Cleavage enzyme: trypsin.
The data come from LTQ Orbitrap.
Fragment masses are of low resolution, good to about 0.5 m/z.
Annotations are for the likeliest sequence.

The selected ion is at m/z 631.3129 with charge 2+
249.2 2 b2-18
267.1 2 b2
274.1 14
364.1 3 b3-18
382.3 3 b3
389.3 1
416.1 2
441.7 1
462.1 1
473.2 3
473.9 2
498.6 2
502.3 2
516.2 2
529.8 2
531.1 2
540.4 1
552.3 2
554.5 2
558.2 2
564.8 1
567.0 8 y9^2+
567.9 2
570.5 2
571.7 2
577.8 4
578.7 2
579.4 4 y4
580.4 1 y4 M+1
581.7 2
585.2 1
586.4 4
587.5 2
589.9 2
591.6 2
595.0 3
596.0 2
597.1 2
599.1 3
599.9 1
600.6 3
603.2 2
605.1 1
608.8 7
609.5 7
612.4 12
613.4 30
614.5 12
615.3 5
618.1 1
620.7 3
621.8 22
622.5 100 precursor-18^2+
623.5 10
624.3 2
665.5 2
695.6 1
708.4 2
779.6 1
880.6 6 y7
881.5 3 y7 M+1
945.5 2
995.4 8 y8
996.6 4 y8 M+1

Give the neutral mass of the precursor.
First m/z − 1.00728, then × 2: 1260.611 Da.

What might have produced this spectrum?
EHDTAEYKLR (99%)

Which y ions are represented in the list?
y4, y7, y8 and y9.

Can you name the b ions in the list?
b2 and b3.

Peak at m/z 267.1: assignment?
The ion b2 gives the peak at m/z 267.1; it corresponds to the first 2 residues (EH), charge 1+.

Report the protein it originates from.
Tyrosine-protein phosphatase non-receptor type 6 (Ptpn6, P29351), residues 384 to 393.